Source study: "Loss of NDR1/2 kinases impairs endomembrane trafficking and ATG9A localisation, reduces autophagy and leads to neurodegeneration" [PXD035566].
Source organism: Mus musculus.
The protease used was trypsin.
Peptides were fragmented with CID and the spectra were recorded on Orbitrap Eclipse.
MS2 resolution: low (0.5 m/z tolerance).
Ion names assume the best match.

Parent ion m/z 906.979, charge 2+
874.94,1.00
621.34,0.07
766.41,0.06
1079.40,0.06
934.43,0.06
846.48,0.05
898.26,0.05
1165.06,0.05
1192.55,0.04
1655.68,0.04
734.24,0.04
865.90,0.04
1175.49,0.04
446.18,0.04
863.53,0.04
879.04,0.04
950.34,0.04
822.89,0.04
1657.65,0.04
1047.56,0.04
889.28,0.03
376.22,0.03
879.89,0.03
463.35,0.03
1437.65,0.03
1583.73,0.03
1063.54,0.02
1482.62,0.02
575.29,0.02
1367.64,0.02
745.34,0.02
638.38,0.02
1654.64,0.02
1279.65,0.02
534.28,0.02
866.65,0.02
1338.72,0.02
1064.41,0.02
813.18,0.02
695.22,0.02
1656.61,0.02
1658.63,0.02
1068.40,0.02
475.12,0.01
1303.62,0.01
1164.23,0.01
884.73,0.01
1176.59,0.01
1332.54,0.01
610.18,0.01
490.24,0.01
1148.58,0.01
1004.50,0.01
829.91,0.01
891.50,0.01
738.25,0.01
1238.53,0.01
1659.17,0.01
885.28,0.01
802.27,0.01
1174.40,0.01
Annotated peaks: 376.22 = y1, 1367.64 = y11, 1482.62 = y12, 446.18 = b2, 575.29 = b3, 745.34 = b5, 1063.54 = b8, 1437.65 = b12, 846.48 = y6-H2O, 1064.41 = b8 iso1
Candidates, best first: {"(tmt)-TDEGLGFNIM(ox)GGK(tmt)": 0.90}
Modified residues: a TMT 6/10/11-plex tag on the N-terminus, oxidation on M10 and a TMT 6/10/11-plex tag on K13; Theoretical neutral mass: 1811.9493 Da; Matched intensity: 11%; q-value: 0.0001; Source protein: Protein lin-7 homolog B (Lin7b, O88951); Order not fixed by the main ion series: G4-L5, G6-N8, I9-G12